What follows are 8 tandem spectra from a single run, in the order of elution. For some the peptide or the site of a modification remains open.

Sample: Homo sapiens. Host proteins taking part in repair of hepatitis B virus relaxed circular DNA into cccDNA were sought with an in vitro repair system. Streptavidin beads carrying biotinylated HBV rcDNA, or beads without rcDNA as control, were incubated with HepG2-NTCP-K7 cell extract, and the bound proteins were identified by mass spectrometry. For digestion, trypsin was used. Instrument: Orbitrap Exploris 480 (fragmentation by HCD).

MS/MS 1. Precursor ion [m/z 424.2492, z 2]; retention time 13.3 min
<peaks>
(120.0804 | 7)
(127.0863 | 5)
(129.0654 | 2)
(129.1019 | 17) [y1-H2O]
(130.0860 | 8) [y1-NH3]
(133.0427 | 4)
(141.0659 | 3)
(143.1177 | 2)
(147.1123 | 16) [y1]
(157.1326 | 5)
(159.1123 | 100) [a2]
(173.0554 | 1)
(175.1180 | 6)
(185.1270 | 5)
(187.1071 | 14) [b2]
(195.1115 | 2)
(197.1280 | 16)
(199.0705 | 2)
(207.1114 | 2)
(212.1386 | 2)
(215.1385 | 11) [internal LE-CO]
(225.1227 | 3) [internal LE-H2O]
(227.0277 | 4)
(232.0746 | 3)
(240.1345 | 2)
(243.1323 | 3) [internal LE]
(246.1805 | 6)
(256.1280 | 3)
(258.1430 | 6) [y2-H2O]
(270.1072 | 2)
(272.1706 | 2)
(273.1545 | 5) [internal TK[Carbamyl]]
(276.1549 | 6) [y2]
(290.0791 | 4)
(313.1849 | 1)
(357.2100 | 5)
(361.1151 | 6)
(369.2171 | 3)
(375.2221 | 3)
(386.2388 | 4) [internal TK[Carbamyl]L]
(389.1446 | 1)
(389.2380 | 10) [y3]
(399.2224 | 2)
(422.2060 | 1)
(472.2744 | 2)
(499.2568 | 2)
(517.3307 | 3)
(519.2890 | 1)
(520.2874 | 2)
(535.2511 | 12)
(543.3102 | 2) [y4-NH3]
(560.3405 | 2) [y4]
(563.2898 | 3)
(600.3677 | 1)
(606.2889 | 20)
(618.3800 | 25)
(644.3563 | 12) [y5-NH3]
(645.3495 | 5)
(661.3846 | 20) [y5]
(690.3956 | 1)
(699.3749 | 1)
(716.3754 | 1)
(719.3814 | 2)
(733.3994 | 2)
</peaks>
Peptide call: SVTK[Carbamyl]LEK (medium); [Carbamyl]-SVTKLEK (very low)

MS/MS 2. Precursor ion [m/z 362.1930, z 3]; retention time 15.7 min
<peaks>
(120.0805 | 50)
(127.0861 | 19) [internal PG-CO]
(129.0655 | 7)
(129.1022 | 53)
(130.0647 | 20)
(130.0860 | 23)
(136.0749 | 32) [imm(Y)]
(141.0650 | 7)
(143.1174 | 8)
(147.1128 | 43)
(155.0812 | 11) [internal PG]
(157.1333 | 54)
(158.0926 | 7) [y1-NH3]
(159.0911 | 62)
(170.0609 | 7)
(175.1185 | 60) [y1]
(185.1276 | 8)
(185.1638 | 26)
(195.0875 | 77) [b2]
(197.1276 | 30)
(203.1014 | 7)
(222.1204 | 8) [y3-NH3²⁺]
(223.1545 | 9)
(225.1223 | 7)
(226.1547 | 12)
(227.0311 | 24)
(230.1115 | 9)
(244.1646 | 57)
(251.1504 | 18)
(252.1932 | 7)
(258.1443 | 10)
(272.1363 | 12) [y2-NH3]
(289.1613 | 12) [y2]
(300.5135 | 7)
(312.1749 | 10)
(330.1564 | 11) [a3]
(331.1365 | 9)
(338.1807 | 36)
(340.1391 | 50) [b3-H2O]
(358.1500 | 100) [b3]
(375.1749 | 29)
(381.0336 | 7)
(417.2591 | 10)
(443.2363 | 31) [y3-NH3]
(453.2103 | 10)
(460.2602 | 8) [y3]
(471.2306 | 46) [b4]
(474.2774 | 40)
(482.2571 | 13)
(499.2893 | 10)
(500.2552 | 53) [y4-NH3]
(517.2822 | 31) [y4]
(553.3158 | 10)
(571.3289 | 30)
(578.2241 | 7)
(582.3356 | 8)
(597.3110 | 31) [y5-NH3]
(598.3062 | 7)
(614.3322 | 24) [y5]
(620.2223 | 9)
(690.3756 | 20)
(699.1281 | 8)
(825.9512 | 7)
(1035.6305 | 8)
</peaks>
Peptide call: HGYIPGK[Carbamyl]NR (fairly high)
PTMs: carbamylation on K7
Elemental formula: C47H73N17O13

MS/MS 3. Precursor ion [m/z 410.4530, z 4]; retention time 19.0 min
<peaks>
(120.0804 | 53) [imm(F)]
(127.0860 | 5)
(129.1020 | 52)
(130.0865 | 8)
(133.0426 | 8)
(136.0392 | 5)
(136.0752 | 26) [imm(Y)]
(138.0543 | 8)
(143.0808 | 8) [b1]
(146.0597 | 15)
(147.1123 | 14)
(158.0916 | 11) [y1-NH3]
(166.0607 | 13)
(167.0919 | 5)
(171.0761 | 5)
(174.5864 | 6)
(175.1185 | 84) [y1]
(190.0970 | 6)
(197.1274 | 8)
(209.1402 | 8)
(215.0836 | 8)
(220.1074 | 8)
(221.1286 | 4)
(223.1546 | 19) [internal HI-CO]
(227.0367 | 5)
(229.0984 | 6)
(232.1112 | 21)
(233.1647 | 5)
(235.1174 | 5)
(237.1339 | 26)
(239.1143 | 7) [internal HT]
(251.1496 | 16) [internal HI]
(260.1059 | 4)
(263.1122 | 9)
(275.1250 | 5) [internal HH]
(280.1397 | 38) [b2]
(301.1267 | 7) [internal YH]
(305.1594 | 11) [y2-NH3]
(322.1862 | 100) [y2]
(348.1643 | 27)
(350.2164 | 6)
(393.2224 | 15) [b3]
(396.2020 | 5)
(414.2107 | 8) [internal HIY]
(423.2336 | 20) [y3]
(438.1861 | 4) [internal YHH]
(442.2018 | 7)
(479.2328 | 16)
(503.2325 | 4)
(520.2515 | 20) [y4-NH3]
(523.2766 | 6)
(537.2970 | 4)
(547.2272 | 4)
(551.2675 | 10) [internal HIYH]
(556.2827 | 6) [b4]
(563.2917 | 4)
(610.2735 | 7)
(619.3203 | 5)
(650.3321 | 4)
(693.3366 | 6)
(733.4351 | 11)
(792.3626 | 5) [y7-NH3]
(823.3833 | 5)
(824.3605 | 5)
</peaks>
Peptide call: [Carbamyl]-VHIYHHTGNNTFR (fairly high)
PTMs: carbamylation on the N-terminus
Elemental formula: C72H103N25O20

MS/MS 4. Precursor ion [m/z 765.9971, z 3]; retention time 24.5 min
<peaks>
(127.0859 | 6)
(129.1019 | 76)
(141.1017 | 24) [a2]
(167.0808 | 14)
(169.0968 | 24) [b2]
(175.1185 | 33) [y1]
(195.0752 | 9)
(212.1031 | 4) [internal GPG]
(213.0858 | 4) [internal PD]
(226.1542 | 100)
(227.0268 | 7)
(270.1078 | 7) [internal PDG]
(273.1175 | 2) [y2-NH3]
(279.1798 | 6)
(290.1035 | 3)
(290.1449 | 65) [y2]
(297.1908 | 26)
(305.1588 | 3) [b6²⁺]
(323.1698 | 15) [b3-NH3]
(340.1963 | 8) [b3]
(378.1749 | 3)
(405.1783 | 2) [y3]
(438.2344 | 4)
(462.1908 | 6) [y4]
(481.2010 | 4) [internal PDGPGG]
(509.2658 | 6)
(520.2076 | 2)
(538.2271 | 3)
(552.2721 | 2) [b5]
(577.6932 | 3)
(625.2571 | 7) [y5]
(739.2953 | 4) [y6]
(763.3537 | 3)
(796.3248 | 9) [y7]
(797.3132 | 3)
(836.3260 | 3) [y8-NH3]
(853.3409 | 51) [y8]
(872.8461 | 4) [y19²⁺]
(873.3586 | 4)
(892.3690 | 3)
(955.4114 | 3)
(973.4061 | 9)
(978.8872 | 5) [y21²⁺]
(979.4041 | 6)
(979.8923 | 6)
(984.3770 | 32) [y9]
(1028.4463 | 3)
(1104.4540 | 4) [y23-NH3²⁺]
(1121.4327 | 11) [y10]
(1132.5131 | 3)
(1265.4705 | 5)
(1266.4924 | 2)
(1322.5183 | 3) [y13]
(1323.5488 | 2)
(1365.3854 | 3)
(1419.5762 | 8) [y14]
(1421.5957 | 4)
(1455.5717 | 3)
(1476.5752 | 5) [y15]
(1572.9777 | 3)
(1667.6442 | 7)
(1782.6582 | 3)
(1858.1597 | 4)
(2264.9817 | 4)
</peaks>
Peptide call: APK[Carbamyl]PDGPGGGPGGSHMGGNYGDDR (medium); [Carbamyl]-APKPDGPGGGPGGSHMGGNYGDDR (very low)

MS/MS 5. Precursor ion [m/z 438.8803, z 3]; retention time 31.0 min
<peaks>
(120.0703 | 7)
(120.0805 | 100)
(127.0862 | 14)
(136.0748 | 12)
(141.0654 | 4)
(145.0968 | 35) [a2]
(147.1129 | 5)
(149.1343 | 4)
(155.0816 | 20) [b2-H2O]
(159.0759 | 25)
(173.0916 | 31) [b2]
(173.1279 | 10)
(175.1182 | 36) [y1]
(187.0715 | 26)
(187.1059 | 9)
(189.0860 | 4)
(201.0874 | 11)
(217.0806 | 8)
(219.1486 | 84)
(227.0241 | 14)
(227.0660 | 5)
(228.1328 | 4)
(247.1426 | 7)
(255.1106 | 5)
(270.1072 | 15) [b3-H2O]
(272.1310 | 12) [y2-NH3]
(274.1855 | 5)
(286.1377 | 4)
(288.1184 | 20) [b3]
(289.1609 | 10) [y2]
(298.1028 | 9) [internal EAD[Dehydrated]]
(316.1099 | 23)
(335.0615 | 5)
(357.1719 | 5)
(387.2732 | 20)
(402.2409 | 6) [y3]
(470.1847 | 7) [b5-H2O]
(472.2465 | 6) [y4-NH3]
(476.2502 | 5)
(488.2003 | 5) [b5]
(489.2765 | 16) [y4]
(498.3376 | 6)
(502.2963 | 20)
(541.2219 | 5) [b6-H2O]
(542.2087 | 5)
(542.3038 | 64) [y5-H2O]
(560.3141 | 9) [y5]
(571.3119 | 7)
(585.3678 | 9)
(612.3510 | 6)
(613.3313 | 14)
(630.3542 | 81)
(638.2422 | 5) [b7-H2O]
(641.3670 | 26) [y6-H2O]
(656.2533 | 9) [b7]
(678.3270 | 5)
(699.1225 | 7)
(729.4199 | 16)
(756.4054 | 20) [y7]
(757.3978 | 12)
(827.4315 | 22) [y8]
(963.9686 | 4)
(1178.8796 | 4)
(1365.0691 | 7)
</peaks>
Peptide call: ATDAEAD[Dehydrated]VASLNR (medium)

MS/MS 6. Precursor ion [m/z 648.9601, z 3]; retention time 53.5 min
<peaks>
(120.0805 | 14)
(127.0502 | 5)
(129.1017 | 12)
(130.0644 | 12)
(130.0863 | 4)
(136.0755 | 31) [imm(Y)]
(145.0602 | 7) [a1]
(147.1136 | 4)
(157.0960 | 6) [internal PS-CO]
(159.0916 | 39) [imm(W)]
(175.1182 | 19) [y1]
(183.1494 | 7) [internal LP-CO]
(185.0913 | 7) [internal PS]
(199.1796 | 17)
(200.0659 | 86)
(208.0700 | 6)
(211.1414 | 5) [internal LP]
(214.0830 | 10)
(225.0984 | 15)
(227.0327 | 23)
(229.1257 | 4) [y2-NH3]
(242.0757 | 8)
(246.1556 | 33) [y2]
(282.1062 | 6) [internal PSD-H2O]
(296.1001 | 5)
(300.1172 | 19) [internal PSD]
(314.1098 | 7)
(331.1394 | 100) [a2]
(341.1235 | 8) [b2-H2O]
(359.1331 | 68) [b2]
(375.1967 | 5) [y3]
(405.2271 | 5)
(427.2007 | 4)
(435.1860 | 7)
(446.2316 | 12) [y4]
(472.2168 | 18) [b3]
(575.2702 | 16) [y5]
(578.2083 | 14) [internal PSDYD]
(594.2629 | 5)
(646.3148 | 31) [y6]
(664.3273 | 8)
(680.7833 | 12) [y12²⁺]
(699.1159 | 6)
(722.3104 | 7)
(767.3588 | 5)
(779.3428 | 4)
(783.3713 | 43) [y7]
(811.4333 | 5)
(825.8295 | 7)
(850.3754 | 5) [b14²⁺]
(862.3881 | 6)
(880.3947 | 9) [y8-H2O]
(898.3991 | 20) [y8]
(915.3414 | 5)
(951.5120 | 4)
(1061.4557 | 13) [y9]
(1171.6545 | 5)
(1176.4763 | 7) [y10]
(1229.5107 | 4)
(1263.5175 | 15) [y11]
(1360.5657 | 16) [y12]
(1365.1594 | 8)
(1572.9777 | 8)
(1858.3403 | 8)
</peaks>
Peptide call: [Carbamidomethyl]-DWILPSDYDHAEAEAR (medium)

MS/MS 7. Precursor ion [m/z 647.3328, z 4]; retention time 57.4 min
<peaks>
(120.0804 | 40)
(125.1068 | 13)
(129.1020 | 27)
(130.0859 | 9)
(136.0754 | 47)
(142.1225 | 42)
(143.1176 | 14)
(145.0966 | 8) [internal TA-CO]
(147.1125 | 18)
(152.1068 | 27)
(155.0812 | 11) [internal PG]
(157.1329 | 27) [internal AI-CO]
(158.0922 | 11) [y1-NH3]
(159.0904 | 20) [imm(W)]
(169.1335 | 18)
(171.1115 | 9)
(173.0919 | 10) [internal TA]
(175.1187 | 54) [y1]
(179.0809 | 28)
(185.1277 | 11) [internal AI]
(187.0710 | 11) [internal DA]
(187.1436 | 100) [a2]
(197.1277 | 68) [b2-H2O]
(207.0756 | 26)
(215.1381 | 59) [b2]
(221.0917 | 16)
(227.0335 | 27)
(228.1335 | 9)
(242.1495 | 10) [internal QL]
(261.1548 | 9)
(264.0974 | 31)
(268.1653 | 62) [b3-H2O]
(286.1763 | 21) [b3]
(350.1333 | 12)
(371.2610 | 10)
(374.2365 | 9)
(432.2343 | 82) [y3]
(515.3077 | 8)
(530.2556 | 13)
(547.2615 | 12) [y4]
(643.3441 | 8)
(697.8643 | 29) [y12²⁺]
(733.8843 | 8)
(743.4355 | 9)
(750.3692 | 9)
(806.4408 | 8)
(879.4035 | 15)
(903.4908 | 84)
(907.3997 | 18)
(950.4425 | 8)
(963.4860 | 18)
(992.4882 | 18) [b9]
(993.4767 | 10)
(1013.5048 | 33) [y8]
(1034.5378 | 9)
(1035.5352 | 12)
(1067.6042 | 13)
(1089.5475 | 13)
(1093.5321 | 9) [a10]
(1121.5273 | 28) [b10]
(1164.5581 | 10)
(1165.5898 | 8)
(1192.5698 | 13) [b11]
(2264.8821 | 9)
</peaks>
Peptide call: LTAIIEEAEEAPGARPQLQDAWR, carrying a sodium ion in place of a proton (+21.982 Da) at an undetermined site (low)

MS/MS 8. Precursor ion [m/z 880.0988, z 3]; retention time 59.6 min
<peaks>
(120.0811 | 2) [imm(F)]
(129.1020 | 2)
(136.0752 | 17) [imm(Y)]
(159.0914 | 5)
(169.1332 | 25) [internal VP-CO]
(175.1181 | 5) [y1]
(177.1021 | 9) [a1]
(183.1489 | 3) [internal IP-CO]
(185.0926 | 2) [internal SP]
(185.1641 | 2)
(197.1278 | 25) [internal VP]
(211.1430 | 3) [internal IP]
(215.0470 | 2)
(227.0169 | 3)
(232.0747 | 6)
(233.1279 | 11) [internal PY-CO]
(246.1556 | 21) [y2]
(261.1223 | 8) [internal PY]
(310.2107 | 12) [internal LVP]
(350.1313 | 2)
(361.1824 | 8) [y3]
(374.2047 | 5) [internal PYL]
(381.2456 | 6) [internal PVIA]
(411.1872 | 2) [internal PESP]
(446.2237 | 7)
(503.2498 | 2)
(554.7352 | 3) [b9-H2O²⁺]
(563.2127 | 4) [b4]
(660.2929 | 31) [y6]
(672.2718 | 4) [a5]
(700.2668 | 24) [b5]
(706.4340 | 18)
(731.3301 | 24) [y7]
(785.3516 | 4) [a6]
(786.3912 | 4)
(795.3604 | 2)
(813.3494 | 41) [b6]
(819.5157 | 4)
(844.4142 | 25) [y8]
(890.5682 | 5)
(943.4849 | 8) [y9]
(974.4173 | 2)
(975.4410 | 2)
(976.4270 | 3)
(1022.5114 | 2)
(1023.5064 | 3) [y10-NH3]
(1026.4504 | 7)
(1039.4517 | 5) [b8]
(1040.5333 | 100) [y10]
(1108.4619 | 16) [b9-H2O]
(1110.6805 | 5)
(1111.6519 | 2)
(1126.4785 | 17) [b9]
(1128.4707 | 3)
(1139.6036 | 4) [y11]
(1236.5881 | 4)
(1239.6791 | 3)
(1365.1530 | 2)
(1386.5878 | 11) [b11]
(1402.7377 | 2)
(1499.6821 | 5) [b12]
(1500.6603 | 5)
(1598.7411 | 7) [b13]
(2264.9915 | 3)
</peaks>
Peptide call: [Carbamidomethyl]-FNDEHIPESPYLVPVIAPSDDAR (medium)